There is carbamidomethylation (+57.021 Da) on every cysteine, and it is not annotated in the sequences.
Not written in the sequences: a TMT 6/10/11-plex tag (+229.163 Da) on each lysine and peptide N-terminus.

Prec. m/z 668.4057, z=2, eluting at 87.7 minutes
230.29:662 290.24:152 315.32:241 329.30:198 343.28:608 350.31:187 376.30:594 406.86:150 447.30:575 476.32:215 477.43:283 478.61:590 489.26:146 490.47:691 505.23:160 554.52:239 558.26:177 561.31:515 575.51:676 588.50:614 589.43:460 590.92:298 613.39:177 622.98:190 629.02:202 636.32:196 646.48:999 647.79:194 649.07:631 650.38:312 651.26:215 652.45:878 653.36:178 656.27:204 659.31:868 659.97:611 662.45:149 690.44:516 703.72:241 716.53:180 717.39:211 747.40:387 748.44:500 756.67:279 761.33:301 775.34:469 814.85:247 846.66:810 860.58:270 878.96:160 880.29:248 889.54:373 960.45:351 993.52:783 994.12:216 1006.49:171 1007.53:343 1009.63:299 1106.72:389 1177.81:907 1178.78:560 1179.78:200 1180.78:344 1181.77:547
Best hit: LFAEAQAK - 0.99
Modified residues: only the fixed ones
Elemental formula: C56[13C]8H104N12[15N]2O16
Calculated monoisotopic mass: 1334.7964 Da
Precursor error: +0.3 ppm
Backbone bonds with an ion: 7 of 7
Organism: Paratrimastix pyriformis
Observed mass: 1334.797 Da
Assignments: a1 = 315.32, b1 = 343.28, y1 = 376.30, y2 = 447.30, b2 = 490.47, b3 = 561.31, y3 = 575.51, y4 = 646.48, prec-H2O(2+) = 659.31, a4 = 662.45, b4 = 690.44, b5 = 761.33, y5 = 775.34, y6 = 846.66, b6 = 889.54, b7 = 960.45, y7 = 993.52

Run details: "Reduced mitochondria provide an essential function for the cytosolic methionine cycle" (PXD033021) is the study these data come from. Material from Paratrimastix pyriformis was analysed. Sample conditions: material: cells; tmt channels: differential centrifugation subcellular fractions (LOPIT). Digestion: trypsin. Spectra were acquired by CID fragmentation; the instrument was Orbitrap Fusion. MS2 resolution: low (0.5 m/z tolerance).